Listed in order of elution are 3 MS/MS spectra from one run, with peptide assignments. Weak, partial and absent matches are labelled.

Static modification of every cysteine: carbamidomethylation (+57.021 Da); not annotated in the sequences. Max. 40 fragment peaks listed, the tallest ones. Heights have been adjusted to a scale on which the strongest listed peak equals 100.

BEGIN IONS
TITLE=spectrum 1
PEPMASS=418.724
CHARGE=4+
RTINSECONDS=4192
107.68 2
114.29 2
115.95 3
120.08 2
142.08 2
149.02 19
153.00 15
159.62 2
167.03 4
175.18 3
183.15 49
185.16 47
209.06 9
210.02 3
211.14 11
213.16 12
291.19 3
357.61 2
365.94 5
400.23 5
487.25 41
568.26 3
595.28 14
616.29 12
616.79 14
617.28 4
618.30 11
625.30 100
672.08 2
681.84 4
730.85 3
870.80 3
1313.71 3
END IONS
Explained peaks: none made
Shortlist: no reliable match

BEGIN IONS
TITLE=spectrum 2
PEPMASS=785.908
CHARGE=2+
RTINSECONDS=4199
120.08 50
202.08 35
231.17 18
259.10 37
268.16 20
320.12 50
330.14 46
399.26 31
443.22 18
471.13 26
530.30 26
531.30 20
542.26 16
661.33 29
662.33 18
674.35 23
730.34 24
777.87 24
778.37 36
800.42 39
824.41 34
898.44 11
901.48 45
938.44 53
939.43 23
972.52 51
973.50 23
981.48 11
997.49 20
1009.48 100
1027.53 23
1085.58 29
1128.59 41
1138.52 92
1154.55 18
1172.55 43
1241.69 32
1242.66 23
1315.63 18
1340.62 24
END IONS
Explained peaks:
  1241.69 y10
  202.08 b2
  330.14 b3
  443.22 b4
  1128.59 b10
  997.49 y8-H2O
Shortlist: {"SNQLLQVMLTMHR": "25%"}

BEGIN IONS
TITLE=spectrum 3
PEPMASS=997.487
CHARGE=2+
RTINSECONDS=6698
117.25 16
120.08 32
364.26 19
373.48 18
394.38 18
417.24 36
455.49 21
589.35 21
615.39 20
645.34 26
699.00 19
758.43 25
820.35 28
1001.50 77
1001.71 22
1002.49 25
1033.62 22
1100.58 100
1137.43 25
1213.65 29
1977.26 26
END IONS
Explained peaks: none made
Shortlist: unidentified

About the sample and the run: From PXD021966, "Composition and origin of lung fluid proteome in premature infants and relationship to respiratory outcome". organism=Homo sapiens. Sample conditions: material: tracheal aspirate; clinical group: intubated premature infant with lung injury. The digesting enzyme was trypsin. Measured on Q Exactive (HCD).